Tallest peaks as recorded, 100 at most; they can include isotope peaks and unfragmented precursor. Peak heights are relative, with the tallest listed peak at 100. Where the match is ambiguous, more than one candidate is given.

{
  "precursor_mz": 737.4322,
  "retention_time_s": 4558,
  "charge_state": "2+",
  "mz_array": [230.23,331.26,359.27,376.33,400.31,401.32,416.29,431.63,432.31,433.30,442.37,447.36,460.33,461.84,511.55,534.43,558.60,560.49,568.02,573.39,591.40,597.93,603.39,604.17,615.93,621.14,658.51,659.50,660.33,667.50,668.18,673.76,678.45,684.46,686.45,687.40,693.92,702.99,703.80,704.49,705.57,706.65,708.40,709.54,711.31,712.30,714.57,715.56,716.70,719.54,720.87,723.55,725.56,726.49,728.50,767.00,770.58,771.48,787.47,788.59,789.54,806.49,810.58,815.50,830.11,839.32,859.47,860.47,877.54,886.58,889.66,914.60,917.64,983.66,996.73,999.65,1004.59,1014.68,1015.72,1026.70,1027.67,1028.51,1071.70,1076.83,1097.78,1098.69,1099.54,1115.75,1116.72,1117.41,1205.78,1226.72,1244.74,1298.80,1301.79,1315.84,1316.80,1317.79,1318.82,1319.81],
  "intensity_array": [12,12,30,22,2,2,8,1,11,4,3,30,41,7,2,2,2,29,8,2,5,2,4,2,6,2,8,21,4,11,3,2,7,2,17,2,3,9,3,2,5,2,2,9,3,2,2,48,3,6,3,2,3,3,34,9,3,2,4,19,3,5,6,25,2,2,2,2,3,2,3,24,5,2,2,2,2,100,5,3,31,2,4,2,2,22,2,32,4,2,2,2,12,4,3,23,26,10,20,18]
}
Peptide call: [TMT6plex]-ETPEEVIAK[TMT6plex] (secure, 99%)
Molecular formula: C60[13C]8H114N12[15N]2O21; Precursor error: +0.4 ppm; Intensity explained: 58%; Cleavages seen: 8 of 8; From protein: AP-4 complex subunit epsilon-1 (AP4E1, Q9UPM8); Location: 528-536; Species: Homo sapiens; Stretches of unproven order: none
Fragment annotation: y7+ (1014.68), b2+ (460.33), p-H2O++ (728.50), y8+ (1115.75), b7+ (1027.67), y2+ (447.36), b1+ (359.27), y3+ (560.49), b5+ (815.50), b6+ (914.60), y1+ (376.33), b8+ (1098.69), y4+ (659.50), y5+ (788.59), b4+ (686.45), a1+ (331.26), a2+ (432.31), y6+ (917.64), y7+ 13C (1015.72), y8+ 13C (1116.72), a5+ (787.47), y4+ 13C (660.33), y5-H2O+ (770.58), b2-H2O+ (442.37), y5+ 13C (789.54), a6+ (886.58), b7+ 13C (1028.51), y8-H2O+ (1097.78), b4+ 13C (687.40), b8+ 13C (1099.54)

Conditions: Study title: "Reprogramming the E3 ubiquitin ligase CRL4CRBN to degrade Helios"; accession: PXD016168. The material is from Homo sapiens. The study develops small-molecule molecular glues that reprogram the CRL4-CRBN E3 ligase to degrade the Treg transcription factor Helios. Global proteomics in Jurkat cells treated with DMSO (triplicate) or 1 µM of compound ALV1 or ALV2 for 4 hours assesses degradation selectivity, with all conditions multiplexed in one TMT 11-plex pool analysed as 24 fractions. Experimental condition: run type: fraction series; strain: Jurkat; material: cells; health: T-cell acute lymphoblastic leukemia cell line; time: 4 hours; tmt channels: vehicle (DMSO) x3, ALV1 1 µM, ALV2 1 µM; fraction: 20. Proteolysis: trypsin. Mass spectrometer: Orbitrap Fusion Lumos. Fragmentation method: CID. Expect fragment mass errors of up to 0.5 m/z.